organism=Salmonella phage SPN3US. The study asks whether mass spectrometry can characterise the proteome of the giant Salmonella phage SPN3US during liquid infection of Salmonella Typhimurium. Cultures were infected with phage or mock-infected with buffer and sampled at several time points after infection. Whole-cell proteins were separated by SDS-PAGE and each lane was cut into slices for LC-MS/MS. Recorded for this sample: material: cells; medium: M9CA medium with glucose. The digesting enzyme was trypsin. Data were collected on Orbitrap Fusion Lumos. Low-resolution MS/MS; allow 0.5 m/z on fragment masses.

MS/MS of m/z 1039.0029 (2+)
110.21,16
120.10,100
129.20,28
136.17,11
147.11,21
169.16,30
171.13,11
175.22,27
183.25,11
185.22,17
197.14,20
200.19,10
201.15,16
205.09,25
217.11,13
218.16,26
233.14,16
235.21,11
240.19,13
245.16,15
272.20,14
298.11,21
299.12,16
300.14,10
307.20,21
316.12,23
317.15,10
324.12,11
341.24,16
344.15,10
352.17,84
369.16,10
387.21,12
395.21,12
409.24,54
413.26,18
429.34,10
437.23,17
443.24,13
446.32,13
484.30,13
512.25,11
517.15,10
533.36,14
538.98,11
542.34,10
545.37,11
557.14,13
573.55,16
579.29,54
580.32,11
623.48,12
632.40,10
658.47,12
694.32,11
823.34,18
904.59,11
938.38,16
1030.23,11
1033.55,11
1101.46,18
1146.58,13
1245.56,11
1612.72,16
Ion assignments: 175.22 y(1) | 409.24 y(3) | 579.29 y(5) | 694.32 y(6) | 823.34 y(7) | 938.38 y(8) | 1101.46 y(9) | 658.47 y(11)^2 | 1612.72 y(14) | 205.09 b(2) | 352.17 b(3) | 324.12 a(3) | 437.23 a(4) | 1030.23 precursor-H2O^2 | 136.17 imm Y | 580.32 y(5) isotope
Hits: {"FGFIPVTDVYDEDGIPHR": "99%"}
Modifications: none; Theoretical neutral mass: 2075.9953 Da; Share of listed intensity explained: 34%; Cleavages seen: 11 of 17; Precursor neutral mass: 2075.991 Da; Residues whose order the peaks leave open: F1-G2, P5-T7, D8-V9, G14-I15, P16-H17